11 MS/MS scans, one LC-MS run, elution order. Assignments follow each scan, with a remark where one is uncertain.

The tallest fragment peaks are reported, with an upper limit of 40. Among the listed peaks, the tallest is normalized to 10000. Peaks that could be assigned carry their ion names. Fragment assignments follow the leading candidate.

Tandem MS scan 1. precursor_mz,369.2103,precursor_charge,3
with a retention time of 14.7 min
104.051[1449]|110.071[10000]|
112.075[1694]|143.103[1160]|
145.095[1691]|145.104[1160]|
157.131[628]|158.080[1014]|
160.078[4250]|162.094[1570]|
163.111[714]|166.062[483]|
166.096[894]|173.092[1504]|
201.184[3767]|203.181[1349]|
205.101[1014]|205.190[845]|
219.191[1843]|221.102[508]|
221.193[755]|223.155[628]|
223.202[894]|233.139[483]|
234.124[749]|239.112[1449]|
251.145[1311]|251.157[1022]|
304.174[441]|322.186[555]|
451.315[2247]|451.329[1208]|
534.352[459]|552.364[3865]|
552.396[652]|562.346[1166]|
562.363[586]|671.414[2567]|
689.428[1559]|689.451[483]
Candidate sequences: not identified

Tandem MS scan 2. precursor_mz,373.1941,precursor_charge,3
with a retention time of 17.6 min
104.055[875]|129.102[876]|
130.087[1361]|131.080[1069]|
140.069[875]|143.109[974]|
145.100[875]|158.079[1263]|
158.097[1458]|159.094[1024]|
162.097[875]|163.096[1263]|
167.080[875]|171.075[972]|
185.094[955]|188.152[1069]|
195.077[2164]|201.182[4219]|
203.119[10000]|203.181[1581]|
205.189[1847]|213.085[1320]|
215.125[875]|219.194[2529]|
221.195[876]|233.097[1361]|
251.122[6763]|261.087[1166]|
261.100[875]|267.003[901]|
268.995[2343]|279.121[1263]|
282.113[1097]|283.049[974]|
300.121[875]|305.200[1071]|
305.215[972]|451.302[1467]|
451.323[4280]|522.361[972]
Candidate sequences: not identified

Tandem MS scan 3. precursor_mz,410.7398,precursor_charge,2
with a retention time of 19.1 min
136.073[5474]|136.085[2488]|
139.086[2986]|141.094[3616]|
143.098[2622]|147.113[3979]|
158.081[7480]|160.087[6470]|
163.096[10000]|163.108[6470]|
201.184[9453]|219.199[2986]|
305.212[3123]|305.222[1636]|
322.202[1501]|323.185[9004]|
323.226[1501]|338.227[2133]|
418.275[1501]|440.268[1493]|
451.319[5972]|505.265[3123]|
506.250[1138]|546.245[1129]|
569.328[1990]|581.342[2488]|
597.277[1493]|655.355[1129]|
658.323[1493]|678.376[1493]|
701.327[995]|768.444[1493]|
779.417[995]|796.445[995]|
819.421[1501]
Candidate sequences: no confident match

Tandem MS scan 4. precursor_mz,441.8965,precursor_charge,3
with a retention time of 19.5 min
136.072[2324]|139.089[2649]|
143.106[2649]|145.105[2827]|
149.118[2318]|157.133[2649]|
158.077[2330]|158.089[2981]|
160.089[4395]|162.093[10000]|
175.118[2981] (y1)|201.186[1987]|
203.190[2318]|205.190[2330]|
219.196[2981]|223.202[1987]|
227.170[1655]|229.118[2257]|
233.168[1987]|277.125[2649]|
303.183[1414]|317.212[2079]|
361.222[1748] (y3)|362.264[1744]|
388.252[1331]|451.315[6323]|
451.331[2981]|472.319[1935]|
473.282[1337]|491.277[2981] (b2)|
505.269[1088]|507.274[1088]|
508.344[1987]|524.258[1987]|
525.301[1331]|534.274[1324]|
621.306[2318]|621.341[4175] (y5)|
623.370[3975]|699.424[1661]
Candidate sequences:
1) [iTRAQ8plex]-EGPDPYSVR: 50%
2) another sequence or form: 50%

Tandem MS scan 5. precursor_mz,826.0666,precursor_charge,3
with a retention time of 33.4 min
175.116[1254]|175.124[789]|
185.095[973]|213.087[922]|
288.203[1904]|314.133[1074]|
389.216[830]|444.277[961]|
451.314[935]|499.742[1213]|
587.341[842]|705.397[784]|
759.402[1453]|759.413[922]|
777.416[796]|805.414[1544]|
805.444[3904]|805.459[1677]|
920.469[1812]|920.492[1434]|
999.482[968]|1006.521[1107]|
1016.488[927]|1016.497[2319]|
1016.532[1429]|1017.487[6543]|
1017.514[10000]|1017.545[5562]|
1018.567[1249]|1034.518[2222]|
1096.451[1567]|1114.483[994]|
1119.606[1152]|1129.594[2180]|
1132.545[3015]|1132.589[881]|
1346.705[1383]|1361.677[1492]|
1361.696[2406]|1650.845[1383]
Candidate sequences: no peptide assigned

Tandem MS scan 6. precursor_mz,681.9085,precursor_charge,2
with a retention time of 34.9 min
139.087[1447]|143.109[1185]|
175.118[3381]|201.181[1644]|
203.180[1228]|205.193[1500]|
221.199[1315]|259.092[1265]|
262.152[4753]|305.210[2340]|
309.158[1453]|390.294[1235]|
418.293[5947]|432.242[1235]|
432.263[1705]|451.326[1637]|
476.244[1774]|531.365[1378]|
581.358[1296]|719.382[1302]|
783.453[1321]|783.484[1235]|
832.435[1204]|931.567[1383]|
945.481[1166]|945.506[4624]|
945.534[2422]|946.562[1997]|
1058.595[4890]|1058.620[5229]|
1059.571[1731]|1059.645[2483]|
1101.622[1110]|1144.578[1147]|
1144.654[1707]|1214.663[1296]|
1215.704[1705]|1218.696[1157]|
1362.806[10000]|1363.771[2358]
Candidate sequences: no peptide assigned

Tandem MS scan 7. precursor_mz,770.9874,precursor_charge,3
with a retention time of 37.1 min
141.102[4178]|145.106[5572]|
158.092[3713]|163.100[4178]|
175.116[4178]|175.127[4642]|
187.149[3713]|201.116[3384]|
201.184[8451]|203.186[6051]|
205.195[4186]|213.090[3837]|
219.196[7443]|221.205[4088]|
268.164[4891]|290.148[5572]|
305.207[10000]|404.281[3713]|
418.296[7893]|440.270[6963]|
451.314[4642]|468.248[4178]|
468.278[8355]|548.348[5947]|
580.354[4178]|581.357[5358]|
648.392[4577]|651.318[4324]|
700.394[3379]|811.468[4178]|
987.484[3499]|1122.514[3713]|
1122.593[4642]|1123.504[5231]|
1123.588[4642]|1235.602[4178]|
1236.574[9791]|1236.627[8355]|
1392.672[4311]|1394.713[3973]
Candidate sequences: no confident match

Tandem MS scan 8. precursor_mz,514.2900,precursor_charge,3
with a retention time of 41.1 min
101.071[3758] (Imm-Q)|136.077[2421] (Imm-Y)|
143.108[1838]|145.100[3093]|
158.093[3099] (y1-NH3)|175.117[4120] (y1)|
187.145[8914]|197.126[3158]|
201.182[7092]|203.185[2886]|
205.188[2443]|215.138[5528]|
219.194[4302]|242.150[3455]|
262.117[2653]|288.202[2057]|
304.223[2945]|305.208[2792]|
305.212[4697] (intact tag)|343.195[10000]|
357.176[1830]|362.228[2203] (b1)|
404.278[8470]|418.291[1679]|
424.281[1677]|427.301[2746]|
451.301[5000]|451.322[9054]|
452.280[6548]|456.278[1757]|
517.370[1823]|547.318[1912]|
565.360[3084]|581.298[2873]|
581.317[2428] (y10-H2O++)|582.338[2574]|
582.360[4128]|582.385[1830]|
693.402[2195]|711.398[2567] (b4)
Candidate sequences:
1) [iTRAQ8plex]-GVYSVIDQLSR: 25%
2) another sequence or form: 75%

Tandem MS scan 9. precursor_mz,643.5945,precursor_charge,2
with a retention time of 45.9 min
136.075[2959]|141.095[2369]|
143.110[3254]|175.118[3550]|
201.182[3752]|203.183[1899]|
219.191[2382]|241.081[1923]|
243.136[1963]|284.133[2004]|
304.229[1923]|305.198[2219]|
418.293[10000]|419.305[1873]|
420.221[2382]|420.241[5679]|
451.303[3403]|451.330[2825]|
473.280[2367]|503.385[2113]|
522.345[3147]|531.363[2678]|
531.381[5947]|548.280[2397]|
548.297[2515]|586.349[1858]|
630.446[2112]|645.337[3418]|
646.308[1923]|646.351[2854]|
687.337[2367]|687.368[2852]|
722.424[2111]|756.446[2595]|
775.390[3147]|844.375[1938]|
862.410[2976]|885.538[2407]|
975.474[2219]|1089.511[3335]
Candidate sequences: unknown

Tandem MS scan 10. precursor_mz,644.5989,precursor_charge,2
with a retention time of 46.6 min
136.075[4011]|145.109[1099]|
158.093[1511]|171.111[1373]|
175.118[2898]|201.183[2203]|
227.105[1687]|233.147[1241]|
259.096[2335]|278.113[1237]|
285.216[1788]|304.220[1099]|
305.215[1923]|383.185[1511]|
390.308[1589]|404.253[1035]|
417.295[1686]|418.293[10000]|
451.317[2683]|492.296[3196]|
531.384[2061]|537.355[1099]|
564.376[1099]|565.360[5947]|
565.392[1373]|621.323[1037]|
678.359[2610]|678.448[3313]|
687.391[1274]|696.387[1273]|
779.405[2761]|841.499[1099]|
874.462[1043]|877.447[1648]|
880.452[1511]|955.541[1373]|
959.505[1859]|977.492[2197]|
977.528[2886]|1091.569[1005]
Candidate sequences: no confident match

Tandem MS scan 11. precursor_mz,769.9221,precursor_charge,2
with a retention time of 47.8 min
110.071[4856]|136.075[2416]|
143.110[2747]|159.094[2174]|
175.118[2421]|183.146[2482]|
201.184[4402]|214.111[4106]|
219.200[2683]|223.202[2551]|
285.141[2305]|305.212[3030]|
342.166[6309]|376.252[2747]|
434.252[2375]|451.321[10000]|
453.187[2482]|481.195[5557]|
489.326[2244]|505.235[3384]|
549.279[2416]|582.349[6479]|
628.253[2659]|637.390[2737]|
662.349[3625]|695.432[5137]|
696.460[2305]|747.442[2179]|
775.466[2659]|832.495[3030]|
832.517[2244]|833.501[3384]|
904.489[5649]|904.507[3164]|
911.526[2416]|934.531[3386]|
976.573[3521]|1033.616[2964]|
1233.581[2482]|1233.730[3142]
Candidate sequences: none found

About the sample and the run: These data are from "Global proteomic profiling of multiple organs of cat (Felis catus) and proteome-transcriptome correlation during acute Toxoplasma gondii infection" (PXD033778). Sample species: Felis catus. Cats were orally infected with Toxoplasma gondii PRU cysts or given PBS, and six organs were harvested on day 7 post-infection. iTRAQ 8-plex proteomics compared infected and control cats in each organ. Recorded for this sample: time: 7 days post-infection. Enzymatic digestion was performed using trypsin. For these measurements the instrument was TripleTOF 5600.